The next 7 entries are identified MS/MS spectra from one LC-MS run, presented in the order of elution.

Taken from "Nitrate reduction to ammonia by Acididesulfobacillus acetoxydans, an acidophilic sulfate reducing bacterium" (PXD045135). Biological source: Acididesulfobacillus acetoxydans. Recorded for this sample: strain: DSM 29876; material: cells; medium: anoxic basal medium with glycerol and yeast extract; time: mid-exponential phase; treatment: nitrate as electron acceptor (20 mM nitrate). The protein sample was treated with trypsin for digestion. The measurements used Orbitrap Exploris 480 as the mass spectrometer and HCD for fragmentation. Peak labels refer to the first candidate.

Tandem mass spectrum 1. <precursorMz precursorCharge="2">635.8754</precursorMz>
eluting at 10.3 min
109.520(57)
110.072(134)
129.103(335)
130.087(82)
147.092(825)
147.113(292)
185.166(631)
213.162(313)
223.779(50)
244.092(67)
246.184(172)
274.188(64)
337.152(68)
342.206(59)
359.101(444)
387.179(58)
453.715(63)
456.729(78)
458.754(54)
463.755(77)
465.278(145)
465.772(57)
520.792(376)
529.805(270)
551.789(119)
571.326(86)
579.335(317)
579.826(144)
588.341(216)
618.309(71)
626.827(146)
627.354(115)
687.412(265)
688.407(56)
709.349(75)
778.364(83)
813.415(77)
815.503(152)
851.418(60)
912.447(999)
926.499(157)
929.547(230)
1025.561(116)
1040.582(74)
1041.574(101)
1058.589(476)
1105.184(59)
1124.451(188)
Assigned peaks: 147.113 -> y1 | 246.184 -> y2 | 588.341 -> y5 | 687.412 -> y6 | 815.503 -> y7 | 929.547 -> y8 | 465.278 -> y8(2+) | 1058.589 -> y9 | 529.805 -> y9(2+) | 579.335 -> y10(2+) | 213.162 -> b2 | 342.206 -> b3 | 926.499 -> b8 | 463.755 -> b8(2+) | 1025.561 -> b9 | 129.103 -> y1-H2O | 130.087 -> y1-NH3 | 1040.582 -> y9-H2O | 1041.574 -> y9-NH3 | 520.792 -> y9-H2O(2+) | 185.166 -> a2 | 627.354 -> precursor-NH3(2+)
Top candidate: LVENKVNEVVK (confidence 99%)
Mods: none
Observed mass: 1269.736 Da
Order not fixed by the main ion series: N7-E8

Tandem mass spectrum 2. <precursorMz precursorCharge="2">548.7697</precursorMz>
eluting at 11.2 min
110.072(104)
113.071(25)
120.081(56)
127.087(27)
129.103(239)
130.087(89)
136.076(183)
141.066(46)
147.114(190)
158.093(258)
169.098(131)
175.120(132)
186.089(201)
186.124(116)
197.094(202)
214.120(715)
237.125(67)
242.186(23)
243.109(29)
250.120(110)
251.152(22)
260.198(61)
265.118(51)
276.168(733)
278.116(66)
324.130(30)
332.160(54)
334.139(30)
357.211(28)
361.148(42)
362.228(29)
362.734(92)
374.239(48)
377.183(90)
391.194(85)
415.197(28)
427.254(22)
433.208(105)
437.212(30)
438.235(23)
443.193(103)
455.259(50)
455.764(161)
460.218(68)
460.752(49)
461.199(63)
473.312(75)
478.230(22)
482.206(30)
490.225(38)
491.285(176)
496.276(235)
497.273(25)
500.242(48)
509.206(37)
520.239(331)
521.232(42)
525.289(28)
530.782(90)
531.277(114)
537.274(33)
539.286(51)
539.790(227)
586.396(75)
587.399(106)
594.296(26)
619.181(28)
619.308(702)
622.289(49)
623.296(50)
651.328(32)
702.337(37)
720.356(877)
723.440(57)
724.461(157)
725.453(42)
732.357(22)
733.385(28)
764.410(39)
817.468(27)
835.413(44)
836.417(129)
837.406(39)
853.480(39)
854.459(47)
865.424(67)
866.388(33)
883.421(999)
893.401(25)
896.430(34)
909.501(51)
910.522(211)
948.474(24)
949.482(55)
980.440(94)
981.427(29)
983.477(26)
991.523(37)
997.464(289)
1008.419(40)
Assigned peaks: 175.120 -> y1 | 276.168 -> y2 | 391.194 -> y3 | 520.239 -> y4 | 619.308 -> y5 | 720.356 -> y6 | 883.421 -> y7 | 997.464 -> y8 | 214.120 -> b2 | 377.183 -> b3 | 478.230 -> b4 | 158.093 -> y1-NH3 | 866.388 -> y7-NH3 | 433.208 -> y7-H2O(2+) | 980.440 -> y8-NH3 | 490.225 -> y8-H2O(2+) | 197.094 -> b2-NH3 | 460.218 -> b4-H2O | 186.124 -> a2 | 237.125 -> internal YT-CO | 250.120 -> internal NY-CO | 265.118 -> internal YT | 278.116 -> internal NY | 136.076 -> Y immonium
Top candidate: VNYTVEDTR (confidence 99%)
Mods: none
Observed mass: 1095.525 Da
Order not fixed by the main ion series: none
Another precursor seems to contribute: NAGEHLVNLK, 2+, precursor 547.80. Ions: 147.114 -> y1 | 186.089 -> b2 | 243.109 -> b3 | 260.198 -> y2 | 374.239 -> y3 | 473.312 -> y4 | 586.396 -> y5 | 835.413 -> b8

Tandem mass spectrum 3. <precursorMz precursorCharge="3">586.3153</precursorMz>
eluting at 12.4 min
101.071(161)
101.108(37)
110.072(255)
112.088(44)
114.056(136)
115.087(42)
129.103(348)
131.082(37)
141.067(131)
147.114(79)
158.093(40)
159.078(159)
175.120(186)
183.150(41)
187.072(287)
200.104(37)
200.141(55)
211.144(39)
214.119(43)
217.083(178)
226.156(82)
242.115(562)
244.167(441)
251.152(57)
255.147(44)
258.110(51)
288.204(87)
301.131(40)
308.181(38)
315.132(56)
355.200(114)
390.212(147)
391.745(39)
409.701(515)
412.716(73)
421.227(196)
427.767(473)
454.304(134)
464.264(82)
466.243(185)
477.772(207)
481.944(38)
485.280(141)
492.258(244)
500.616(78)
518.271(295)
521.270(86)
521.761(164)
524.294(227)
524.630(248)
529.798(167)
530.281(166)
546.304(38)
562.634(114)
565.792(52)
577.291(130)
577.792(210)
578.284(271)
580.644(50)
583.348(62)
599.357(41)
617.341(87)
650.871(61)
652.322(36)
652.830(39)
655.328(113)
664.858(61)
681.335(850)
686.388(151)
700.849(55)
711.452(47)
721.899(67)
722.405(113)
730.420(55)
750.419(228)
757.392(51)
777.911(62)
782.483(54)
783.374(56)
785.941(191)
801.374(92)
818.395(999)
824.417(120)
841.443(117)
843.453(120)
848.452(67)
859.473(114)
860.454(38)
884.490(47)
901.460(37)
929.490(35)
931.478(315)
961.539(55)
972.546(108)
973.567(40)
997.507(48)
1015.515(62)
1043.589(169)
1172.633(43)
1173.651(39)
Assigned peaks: 147.114 -> y1 | 244.167 -> y2 | 454.304 -> y4 | 583.348 -> y5 | 711.452 -> y6 | 782.483 -> y7 | 391.745 -> y7(2+) | 1043.589 -> y9 | 1172.633 -> y10 | 650.871 -> y11(2+) | 686.388 -> y12(2+) | 750.419 -> y14(2+) | 500.616 -> y14(3+) | 785.941 -> y15(2+) | 524.294 -> y15(3+) | 843.453 -> y16(2+) | 562.634 -> y16(3+) | 187.072 -> b2 | 258.110 -> b3 | 315.132 -> b4 | 652.322 -> b13(2+) | 700.849 -> b14(2+) | 757.392 -> b15(2+) | 129.103 -> y1-H2O | 226.156 -> y2-H2O | 159.078 -> a2 | 580.644 -> precursor-NH3(3+) | 101.108 -> K immonium | 524.630 -> y15(3+) 13C
Top candidate: ADAGAAKEFNAKEPLPK (confidence 99%)
Mods: none
Observed mass: 1755.924 Da
Order not fixed by the main ion series: F9-N10

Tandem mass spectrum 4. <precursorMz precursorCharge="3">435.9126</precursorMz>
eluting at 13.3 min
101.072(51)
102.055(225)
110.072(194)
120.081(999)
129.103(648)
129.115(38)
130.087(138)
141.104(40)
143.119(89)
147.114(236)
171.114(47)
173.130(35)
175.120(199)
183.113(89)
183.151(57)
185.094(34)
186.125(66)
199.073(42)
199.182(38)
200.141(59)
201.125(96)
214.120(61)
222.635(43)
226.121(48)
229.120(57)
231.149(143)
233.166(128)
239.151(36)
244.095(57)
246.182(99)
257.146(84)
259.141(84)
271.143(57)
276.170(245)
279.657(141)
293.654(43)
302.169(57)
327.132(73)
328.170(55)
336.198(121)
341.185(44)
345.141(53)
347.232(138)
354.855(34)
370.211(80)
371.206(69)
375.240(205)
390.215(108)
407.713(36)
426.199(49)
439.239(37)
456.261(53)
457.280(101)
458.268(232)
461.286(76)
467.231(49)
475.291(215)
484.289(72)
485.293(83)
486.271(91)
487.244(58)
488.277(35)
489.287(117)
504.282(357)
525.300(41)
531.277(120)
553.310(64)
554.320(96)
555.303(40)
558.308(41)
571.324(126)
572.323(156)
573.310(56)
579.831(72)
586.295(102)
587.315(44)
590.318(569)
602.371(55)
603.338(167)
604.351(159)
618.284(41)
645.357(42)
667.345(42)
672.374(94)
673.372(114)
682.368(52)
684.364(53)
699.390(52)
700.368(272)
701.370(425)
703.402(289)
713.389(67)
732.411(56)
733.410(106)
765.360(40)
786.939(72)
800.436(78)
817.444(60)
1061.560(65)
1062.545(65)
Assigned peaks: 147.114 -> y1 | 246.182 -> y2 | 347.232 -> y3 | 475.291 -> y4 | 590.318 -> y5 | 703.402 -> y6 | 817.444 -> y7 | 579.831 -> y10(2+) | 276.170 -> b2 | 390.215 -> b3 | 489.287 -> b4 | 302.169 -> b5(2+) | 129.103 -> y1-H2O | 130.087 -> y1-NH3 | 457.280 -> y4-H2O | 458.268 -> y4-NH3 | 571.324 -> y10-NH3(2+) | 259.141 -> b2-NH3 | 586.295 -> b5-NH3 | 293.654 -> b5-NH3(2+) | 699.390 -> b6-NH3 | 407.713 -> b7-NH3(2+) | 461.286 -> a4 | 327.132 -> internal DQT-H2O | 345.141 -> internal DQT | 456.261 -> internal KNVN | 101.072 -> Q immonium | 120.081 -> F immonium
Top candidate: FKNVNLDQTVK (confidence 99%)
Mods: none
Observed mass: 1304.716 Da
Order not fixed by the main ion series: none
Another precursor seems to contribute: VRDLSEVEVTR, 3+, precursor 434.91. Ions: 175.120 -> y1 | 371.206 -> b3 | 375.240 -> y3 | 484.289 -> b4 | 504.282 -> y4 | 700.368 -> b6

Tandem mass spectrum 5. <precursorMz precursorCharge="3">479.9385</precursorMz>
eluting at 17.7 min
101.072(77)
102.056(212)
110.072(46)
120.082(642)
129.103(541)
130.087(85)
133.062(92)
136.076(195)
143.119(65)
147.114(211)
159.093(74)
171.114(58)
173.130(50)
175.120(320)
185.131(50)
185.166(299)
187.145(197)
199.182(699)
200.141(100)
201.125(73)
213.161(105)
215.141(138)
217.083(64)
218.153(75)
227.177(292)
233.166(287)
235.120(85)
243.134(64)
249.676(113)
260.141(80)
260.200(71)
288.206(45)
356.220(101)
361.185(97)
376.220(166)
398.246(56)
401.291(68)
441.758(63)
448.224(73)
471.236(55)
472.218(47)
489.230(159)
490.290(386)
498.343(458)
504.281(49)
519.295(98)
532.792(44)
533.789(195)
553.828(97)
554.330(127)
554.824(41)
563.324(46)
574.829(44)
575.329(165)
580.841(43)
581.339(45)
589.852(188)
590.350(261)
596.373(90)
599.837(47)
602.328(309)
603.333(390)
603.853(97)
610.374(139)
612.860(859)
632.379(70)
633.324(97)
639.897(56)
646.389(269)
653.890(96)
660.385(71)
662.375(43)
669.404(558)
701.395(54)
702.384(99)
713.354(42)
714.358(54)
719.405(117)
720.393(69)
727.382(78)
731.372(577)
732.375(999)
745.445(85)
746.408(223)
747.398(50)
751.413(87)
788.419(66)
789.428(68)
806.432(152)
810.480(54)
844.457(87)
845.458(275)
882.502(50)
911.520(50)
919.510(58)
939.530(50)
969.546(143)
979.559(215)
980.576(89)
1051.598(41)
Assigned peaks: 147.114 -> y1 | 218.153 -> y2 | 376.220 -> y4 | 590.350 -> y6 | 806.432 -> y8 | 919.510 -> y9 | 519.295 -> b5 | 632.379 -> b6 | 719.405 -> b7 | 129.103 -> y1-H2O | 130.087 -> y1-NH3 | 200.141 -> y2-H2O | 201.125 -> y2-NH3 | 788.419 -> y8-H2O | 532.792 -> y10-H2O(2+) | 701.395 -> b7-H2O | 702.384 -> b7-NH3 | 602.328 -> b12-NH3(2+) | 102.056 -> E immonium | 136.076 -> Y immonium
Top candidate: VKGAYLSETLSAAK (confidence 90%)
Mods: none
Observed mass: 1436.794 Da
Order not fixed by the main ion series: V1-Y5, T9-L10, S11-A12
Another precursor seems to contribute: VLVRPSGTEPLIR, 3+, precursor 479.63. Ions: 175.120 -> y1 | 213.161 -> b2 | 288.206 -> y2 | 401.291 -> y3 | 498.343 -> y4 | 939.530 -> b9 | 969.546 -> y9

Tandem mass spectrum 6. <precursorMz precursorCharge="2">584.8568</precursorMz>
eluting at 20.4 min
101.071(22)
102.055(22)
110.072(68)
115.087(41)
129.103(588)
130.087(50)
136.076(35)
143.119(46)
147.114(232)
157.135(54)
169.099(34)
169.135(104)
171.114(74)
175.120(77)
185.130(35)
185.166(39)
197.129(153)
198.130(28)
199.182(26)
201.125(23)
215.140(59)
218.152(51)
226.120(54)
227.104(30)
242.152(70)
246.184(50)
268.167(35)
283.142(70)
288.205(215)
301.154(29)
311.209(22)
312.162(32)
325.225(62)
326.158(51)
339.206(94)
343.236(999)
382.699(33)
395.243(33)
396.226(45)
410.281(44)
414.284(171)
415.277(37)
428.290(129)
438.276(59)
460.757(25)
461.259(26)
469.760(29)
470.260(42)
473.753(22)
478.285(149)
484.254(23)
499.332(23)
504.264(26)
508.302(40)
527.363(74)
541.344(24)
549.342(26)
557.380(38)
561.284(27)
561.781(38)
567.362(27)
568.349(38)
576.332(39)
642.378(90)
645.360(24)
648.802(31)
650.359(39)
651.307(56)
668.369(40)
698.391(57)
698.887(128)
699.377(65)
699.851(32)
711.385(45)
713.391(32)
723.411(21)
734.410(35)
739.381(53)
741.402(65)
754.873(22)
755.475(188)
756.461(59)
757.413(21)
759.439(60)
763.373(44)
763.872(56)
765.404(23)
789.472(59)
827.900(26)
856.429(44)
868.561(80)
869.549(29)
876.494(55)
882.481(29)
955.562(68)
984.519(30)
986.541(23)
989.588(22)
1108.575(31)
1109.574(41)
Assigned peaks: 147.114 -> y1 | 218.152 -> y2 | 428.290 -> y4 | 527.363 -> y5 | 642.378 -> y6 | 755.475 -> y7 | 868.561 -> y8 | 301.154 -> b3 | 741.402 -> b7 | 129.103 -> y1-H2O | 130.087 -> y1-NH3 | 201.125 -> y2-NH3 | 410.281 -> y4-H2O | 283.142 -> b3-H2O | 396.226 -> b4-H2O | 723.411 -> b7-H2O | 576.332 -> precursor-NH3(2+)
Top candidate: GDKILDVPLAK (confidence 99%)
Mods: none
Observed mass: 1167.699 Da
Order not fixed by the main ion series: G1-K3, P8-L9

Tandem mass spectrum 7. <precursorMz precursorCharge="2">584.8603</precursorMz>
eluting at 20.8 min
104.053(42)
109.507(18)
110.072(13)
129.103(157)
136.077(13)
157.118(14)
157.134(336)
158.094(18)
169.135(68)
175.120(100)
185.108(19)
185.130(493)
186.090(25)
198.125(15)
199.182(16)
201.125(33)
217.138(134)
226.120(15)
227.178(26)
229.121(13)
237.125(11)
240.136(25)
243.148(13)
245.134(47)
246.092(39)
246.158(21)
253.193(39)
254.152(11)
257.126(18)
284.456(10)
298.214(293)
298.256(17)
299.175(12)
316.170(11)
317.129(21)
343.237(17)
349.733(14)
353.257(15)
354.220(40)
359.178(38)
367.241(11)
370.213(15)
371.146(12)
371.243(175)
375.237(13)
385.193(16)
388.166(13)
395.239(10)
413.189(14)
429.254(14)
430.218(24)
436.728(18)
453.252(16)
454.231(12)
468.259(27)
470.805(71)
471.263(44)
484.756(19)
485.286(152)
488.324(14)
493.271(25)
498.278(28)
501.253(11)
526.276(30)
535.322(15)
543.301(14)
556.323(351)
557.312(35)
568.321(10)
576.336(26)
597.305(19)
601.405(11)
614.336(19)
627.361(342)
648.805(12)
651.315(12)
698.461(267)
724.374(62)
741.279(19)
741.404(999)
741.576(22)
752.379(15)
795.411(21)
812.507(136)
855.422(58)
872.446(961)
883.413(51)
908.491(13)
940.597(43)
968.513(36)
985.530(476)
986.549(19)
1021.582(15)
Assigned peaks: 175.120 -> y1 | 375.237 -> y3 | 488.324 -> y4 | 601.405 -> y5 | 698.461 -> y6 | 349.733 -> y6(2+) | 812.507 -> y7 | 940.597 -> y8 | 470.805 -> y8(2+) | 535.322 -> y9(2+) | 229.121 -> b2 | 471.263 -> b4 | 568.321 -> b5 | 158.094 -> y1-NH3 | 453.252 -> b4-H2O | 454.231 -> b4-NH3 | 201.125 -> a2 | 576.336 -> precursor-NH3(2+)
Top candidate: VEKNPLLSLR (confidence 90%)
Mods: none
Observed mass: 1167.706 Da
Order not fixed by the main ion series: S8-L9
Another precursor seems to contribute: ALLMNAANPVR, 2+, precursor 585.33. Ions: 185.130 -> b2 | 298.214 -> b3 | 371.243 -> y3 | 429.254 -> b4 | 485.286 -> y4 | 543.301 -> b5 | 556.323 -> y5 | 614.336 -> b6 | 627.361 -> y6 | 741.404 -> y7 | 872.446 -> y8 | 985.530 -> y9